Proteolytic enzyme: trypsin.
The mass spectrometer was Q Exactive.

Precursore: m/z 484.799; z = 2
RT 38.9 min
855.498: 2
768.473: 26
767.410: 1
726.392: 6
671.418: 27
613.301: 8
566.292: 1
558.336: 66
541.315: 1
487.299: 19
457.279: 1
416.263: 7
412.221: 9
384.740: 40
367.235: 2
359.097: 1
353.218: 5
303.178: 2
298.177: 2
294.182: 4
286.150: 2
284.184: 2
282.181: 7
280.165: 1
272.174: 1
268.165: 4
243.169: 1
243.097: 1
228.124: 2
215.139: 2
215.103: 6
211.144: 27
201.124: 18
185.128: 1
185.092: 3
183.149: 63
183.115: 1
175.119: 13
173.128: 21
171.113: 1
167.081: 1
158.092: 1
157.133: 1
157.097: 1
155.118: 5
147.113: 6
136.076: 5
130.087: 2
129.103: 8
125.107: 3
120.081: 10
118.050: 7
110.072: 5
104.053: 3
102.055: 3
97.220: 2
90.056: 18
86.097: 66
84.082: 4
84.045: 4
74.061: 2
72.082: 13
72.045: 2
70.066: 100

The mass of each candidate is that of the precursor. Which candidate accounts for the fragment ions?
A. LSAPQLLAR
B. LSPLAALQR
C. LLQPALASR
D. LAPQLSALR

It's B: LSPLAALQR.

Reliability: high
Ion assignments: [(70.066, "imm(P)"), (84.045, "imm(Q-NH3)"), (86.097, "imm(L/I)"), (157.097, "internal SP-CO"), (157.133, "internal LA-CO"), (158.092, "y1-NH3"), (167.081, "internal SP-H2O"), (173.128, "a2"), (175.119, "y1"), (183.115, "b2-H2O"), (183.149, "internal PL-CO"), (185.092, "internal SP"), (185.128, "internal LA"), (201.124, "b2"), (211.144, "internal PL"), (280.165, "b3-H2O"), (282.181, "internal PLA"), (286.150, "y2-NH3"), (298.177, "b3"), (303.178, "y2"), (353.218, "internal PLAA"), (384.740, "y7++"), (416.263, "y3"), (487.299, "y4"), (541.315, "y5-NH3"), (558.336, "y5"), (671.418, "y6"), (768.473, "y7"), (855.498, "y8")]